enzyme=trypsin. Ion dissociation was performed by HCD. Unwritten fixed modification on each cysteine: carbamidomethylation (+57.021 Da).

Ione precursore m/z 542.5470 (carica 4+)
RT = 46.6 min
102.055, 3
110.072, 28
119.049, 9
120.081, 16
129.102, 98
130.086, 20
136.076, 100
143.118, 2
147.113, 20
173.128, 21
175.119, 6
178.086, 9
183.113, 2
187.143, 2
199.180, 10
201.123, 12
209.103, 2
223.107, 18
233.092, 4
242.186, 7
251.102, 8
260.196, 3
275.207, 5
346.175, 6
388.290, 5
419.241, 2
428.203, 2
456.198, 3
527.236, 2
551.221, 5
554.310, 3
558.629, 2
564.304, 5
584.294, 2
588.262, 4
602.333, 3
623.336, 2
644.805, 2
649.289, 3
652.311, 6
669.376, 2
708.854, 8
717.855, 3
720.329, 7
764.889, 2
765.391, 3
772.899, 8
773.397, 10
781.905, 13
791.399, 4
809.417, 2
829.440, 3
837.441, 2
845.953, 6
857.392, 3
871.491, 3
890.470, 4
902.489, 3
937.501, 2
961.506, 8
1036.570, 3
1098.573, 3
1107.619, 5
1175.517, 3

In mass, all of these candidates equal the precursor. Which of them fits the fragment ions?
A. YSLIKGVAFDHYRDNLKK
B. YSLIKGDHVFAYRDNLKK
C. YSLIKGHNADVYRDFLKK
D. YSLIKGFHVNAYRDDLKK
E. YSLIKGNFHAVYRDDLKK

Answer E: YSLIKGNFHAVYRDDLKK. Matching the b and y ions to the spectrum gives 8 for A, 8 for B, 8 for C, 9 for D and 12 for E.

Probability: 99%
Explained peaks:
110.072 → H immonium
120.081 → F immonium
129.102 → y(1)-H2O
130.086 → y(1)-NH3
136.076 → Y immonium
147.113 → y(1)
173.128 → internal-SL-CO
183.113 → internal-SL-H2O
201.123 → internal-SL
209.103 → internal-HA
223.107 → a(2)
233.092 → b(2)-H2O
242.186 → internal-IK
251.102 → b(2)
275.207 → y(2)
346.175 → b(3)-H2O
388.290 → y(3)
419.241 → internal-VYR
456.198 → internal-GNFH
554.310 → y(9)^2
564.304 → y(14)^3
772.899 → y(13)-H2O^2
773.397 → y(13)-NH3^2
781.905 → y(13)^2
837.441 → y(14)-NH3^2
845.953 → y(14)^2
902.489 → y(15)^2
937.501 → y(7)
1036.570 → y(8)
1107.619 → y(9)